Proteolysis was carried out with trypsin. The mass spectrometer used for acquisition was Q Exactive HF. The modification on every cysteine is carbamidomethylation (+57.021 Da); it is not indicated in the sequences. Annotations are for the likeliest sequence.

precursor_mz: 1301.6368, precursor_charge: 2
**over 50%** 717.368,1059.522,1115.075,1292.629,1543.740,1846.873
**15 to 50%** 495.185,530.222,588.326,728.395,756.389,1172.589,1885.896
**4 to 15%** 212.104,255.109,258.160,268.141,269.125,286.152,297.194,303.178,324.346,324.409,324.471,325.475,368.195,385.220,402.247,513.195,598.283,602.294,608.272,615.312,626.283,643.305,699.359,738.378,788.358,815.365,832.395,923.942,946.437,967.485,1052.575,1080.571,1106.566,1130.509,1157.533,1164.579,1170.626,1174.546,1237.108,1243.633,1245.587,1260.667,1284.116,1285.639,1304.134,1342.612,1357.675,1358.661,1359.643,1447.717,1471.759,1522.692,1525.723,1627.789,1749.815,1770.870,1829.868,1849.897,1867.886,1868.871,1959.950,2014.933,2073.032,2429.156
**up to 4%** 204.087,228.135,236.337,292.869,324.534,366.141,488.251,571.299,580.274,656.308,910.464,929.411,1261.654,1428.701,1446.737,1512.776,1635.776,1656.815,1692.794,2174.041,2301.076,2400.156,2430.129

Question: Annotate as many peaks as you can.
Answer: y5 = 717.368 | y8 = 1059.522 | b14 = 1543.740 | precursor-18^2 = 1292.629 | y16 = 1846.873 | y19^2 = 1115.075 | b17 = 1885.896 | y4 = 588.326 | b6 = 756.389 | y20^2 = 1172.589 | b4 = 530.222 | a6 = 728.395 | b4-17 = 513.195 | b18 = 2014.933 | y10 = 1245.587 | y2-17 = 286.152 | y17 = 1959.950 | y2 = 303.178 | b5 = 643.305 | b5-17 = 626.283 | y21^2 = 1237.108 | b17-17 = 1868.871 | a10 = 1052.575 | y16^2 = 923.942 | y9 = 1174.546 | y3 = 402.247 | y15 = 1749.815 | y12 = 1522.692 | b14-18 = 1525.723 | b6-18 = 738.378 | y7 = 946.437 | b9 = 967.485 | b10 = 1080.571 | y19-17^2 = 1106.566 | y6 = 832.395 | y3-17 = 385.220 | y9-17 = 1157.533 | y18 = 2073.032 | b16 = 1770.870 | b11 = 1243.633 | int(PGGIYN) = 602.294 | a5 = 615.312 | y11-17 = 1342.612 | y5-18 = 699.359 | b17-18 = 1867.886 | b12 = 1357.675 | y6-17 = 815.365 | int(PGG) = 212.104 | y7-17 = 929.411 | b13 = 1428.701 | b8 = 910.464 | y13 = 1635.776 | y4-17 = 571.299 | y14 = 1692.794 | b15 = 1656.815 | int(LN) = 228.135 | int(PGGIY) = 488.251

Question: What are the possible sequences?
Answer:
  EEDRIIPGGIYNADLNDEWVQR, confident

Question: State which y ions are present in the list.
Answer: y2, y3, y4, y5, y6, y7, y8, y9, y10, y12, y13, y14, y15, y16, y17, y18, y19, y20 and y21.

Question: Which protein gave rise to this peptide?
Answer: Cystatin-SN (CST1, P01037), residues 25 to 46.

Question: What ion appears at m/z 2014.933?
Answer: For m/z 2014.933, the assignment is b18: the first 18 residues (EEDRIIPGGIYNADLNDE), charge 1+.

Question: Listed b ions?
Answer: b4, b5, b6, b8, b9, b10, b11, b12, b13, b14, b15, b16, b17 and b18.